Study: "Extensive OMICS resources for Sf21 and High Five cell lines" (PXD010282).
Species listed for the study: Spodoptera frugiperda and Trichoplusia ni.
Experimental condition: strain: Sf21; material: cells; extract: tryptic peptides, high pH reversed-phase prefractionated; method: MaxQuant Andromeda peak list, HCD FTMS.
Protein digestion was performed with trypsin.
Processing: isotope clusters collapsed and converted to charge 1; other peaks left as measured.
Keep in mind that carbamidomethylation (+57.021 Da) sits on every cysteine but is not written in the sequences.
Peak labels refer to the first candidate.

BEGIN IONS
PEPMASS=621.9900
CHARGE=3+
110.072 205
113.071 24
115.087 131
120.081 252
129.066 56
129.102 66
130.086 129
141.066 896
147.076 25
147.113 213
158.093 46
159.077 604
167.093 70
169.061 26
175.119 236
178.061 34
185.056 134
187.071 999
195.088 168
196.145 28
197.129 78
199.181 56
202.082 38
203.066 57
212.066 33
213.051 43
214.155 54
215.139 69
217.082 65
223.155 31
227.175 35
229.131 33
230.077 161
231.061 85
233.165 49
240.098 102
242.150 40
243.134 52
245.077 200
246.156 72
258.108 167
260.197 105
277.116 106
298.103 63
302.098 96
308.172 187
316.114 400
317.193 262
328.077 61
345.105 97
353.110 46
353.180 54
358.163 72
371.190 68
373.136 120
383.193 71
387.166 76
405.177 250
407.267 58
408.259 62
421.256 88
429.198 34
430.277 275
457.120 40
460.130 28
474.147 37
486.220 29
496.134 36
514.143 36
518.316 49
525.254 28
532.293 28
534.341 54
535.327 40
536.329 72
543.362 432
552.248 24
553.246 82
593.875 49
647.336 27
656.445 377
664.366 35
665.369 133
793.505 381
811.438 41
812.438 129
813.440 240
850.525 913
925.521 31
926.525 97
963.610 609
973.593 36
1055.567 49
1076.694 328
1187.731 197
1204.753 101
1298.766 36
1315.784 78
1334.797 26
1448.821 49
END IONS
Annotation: 175.119 (y1) | 246.156 (y2) | 317.193 (y3) | 430.277 (y4) | 543.362 (y5) | 656.445 (y6) | 793.505 (y7) | 850.525 (y8) | 963.610 (y9) | 1076.694 (y10) | 1204.753 (y11) | 1448.821 (y13) | 187.071 (b2) | 302.098 (b3) | 158.093 (y1-17) | 229.131 (y2-17) | 1187.731 (y11-17) | 1315.784 (y12-18) | 169.061 (b2-18) | 514.143 (b5-17) | 159.077 (a2) | 167.093 (internal GH-28) | 195.088 (internal GH) | 199.181 (internal LL-28) | 202.082 (internal DN-28) | 203.066 (internal DD-28) | 214.155 (internal QL-28) | 217.082 (internal DE-28) | 227.175 (internal LL) | 230.077 (internal DN) | 231.061 (internal DD) | 240.098 (internal EQ-18) | 242.150 (internal QL) | 245.077 (internal DE) | 258.108 (internal EQ) | 308.172 (internal LGH) | 345.105 (internal DDN) | 353.180 (internal EQL-18) | 371.190 (internal EQL) | 373.136 (internal DEQ) | 421.256 (internal LLGH) | 460.130 (internal DDND) | 474.147 (internal DNDE) | 486.220 (internal DEQL) | 110.072 (immonium H)
Peptide call: ADDNDEQLLGHLLIAAR - 0.99
Backbone bonds with an ion: 14 of 16 | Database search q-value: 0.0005 | Neutral mass: 1862.948 Da | Stretches of unproven order: A1-D2, D5-E6